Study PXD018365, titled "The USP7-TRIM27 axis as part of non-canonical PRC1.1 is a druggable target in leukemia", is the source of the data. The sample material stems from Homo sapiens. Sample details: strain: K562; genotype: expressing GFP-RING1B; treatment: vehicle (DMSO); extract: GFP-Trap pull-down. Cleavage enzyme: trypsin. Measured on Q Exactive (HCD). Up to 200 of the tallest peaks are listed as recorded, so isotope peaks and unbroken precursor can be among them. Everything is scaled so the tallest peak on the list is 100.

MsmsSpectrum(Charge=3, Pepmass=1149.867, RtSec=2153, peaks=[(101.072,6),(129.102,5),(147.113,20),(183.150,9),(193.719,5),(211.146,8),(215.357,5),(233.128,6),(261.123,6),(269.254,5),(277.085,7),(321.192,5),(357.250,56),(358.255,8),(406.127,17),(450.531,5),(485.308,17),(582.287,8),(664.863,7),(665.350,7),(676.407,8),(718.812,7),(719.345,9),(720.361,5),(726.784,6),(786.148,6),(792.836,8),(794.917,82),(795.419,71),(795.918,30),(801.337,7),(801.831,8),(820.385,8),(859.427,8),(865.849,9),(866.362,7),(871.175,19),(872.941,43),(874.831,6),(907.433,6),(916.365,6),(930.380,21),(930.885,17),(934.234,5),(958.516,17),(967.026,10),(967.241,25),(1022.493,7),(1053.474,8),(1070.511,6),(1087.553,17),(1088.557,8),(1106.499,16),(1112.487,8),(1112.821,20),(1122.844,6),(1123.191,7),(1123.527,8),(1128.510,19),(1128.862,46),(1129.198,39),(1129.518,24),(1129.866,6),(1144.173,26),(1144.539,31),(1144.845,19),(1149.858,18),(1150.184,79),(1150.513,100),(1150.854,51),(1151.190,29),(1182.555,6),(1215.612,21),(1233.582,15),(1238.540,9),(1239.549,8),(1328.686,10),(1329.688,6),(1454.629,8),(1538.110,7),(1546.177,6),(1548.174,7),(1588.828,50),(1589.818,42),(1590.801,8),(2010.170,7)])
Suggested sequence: LPQQDHTTTTDSEM[Oxidation]EEPYLQESKEEGAPLK
Certainty: very high
Bonds covered: 17 of 29 | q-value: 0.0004 | From protein: Polyhomeotic-like protein 2 (PHC2, Q8IXK0) | Residues: 610-639 | Taxon: Homo sapiens | Observed mass: 3446.579 Da | Residues whose order the peaks leave open: L1-P2, Q3-D5, T10-D11, S12-E13, P17-Y18, S22-E25, G26-A27, P28-L29
Ions assigned: 794.917 (y14++), 795.419 (y14++ M+1), 357.250 (y3+), 1588.828 (y14+), 1589.818 (y14+ M+1), 795.918 (y14++ M+2), 1144.173 (precursor-NH3+++), 930.380 (b16++), 1215.612 (y11+), 147.113 (y1+), 1149.858 (precursor+++), 406.127 (internal-EM[Oxidation]E), 1087.553 (y10+), 958.516 (y9+), 485.308 (y5+), 930.885 (b16++ M+1), 1106.499 (b10-NH3+), 1328.686 (y12+), 183.150 (a2+), 865.849 (b15++), 1238.540 (b11+), 719.345 (b6+), 792.836 (b14-NH3++), 1454.629 (b13+), 1088.557 (y10+ M+1), 859.427 (y15++), 211.146 (b2+), 1239.549 (b11+ M+1), 820.385 (b7+), 1053.474 (y18-NH3++), 582.287 (b5+), 358.255 (y3+ M+1), 277.085 (internal-EM[Oxidation]), 664.863 (y12++), 801.337 (b14++), 1022.493 (b9+), 718.812 (b13-H2O++), 1546.177 (b27++), 233.128 (internal-PY-CO), 261.123 (internal-PY), 1329.688 (y12+ M+1), 101.072 (immonium Q), 129.102 (y1-H2O+), 321.192 (b3-H2O+)